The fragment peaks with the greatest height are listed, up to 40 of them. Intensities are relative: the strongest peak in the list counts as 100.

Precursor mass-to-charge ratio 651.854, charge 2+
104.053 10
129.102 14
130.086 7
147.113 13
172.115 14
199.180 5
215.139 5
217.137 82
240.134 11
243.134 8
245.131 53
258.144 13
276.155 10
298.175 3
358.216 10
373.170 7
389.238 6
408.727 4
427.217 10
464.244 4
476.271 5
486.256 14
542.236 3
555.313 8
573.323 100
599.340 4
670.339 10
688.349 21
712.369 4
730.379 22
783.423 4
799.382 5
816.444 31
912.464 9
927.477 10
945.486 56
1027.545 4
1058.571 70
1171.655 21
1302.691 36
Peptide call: MLIEKDPSLEK, very strong
Modifications: none; Calculated monoisotopic mass: 1301.6901 Da; Residues the ladder does not order: none
Labelled peaks: 147.113: y1 +K, 276.155: y2 +E, 389.238: y3 +L, 476.271: y4 +S, 573.323: y5 +P, 688.349: y6 +D, 816.444: y7 +K, 408.727: y7 2+, 945.486: y8 +E, 1058.571: y9 +I, 1171.655: y10 +L, 245.131: b2 +ML, 358.216: b3 +I, 730.379: b6 +EKD, 1027.545: b9 +PSL, 129.102: y1-H2O, 130.086: y1-NH3, 258.144: y2-H2O, 555.313: y5-H2O, 670.339: y6-H2O, 927.477: y8-H2O, 464.244: y8-H2O 2+, 712.369: b6-H2O, 217.137: a2, 1302.691: parent, 215.139: int. IE-CO, 243.134: int. IE, 298.175: int. PSL, 373.170: int. EKD, 427.217: int. PSLE, 486.256: int. IEKD, 104.053: imm. M

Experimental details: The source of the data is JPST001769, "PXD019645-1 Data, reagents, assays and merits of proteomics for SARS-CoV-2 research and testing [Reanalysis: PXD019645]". Peptides were produced with trypsin as the protease. The mass spectrometer used for acquisition was Orbitrap Fusion Lumos.